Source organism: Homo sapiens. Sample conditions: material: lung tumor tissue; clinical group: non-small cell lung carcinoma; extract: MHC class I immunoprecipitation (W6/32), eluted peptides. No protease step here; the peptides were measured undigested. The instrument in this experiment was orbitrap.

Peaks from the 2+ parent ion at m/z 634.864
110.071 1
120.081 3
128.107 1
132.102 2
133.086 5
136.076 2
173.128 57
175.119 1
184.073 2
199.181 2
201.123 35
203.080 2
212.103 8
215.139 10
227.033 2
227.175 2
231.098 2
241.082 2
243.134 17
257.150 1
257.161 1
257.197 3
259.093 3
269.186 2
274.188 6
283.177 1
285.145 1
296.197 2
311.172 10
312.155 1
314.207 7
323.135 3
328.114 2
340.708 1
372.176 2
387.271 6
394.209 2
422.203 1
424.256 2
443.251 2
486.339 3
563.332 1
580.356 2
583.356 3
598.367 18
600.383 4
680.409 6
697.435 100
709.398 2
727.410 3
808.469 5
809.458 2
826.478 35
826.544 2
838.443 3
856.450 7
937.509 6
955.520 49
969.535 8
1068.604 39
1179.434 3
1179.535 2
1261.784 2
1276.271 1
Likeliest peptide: SLLEEPNVIRV
Est. probability: 0.99
Mods: none
Theoretical neutral mass: 1267.7136 Da
Share of listed intensity explained: 82%
Cleavages seen: 8 of 10
Neutral mass: 1267.713 Da
Residues whose order the peaks leave open: S1-L2, R10-V11
Peak assignments:
ion	m/z
y2	274.188
y3	387.271
y4	486.339
y5	600.383
y6	697.435
y7	826.478
y8	955.520
y9	1068.604
b2	201.123
b3	314.207
b4	443.251
y2-NH3	257.161
y5-NH3	583.356
y6-NH3	680.409
y6-NH3^2+	340.708
y7-H2O	808.469
y7-NH3	809.458
y8-H2O	937.509
b3-H2O	296.197
a2	173.128
internal-LL-CO	199.181
internal-PN	212.103
internal-LE-CO	215.139
internal-LL	227.175
internal-EE-CO	231.098
internal-EE-H2O	241.082
internal-LE	243.134
internal-EE	259.093
internal-PNV	311.172
internal-LEE	372.176
internal-PNVI	424.256
internal-PNVIR	580.356